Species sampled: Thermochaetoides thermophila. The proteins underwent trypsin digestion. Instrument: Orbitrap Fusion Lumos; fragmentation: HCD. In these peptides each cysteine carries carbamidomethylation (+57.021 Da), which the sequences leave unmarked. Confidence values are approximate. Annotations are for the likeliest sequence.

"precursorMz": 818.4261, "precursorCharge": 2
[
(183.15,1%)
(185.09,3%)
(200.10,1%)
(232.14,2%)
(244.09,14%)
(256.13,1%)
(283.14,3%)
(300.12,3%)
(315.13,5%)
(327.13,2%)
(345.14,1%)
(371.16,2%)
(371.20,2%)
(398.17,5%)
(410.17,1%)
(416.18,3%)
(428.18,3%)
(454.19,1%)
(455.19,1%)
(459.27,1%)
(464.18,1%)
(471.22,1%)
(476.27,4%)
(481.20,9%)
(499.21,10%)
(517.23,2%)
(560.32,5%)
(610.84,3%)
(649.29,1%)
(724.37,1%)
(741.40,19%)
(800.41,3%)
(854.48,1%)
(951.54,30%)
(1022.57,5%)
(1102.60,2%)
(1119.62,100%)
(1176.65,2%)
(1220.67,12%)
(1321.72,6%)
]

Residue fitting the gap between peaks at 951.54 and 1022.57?
For a gap of 71.03, the match is alanine (A), with residue mass 71.04.

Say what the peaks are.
{"int. GAA": 200.10, "y2": 232.14, "b3": 244.09, "int. PNA": 283.14, "b4": 315.13, "b5-H2O": 398.17, "b5": 416.18, "y4": 459.27, "y9++": 476.27, "b6-H2O": 499.21, "b6": 517.23, "y11++": 560.32, "y12++": 610.84, "y7-NH3": 724.37, "y7": 741.40, "y8": 854.48, "y9": 951.54, "y10": 1022.57, "y11-NH3": 1102.60, "y11": 1119.62, "y12": 1220.67, "y13": 1321.72}

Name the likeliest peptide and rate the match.
1. DGAATTPAPLPNANIGR (secure)

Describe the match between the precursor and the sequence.
The calculated value is m/z 818.4261, and the resulting error is 0.0 ppm.

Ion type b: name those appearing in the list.
b3, b4, b5 and b6.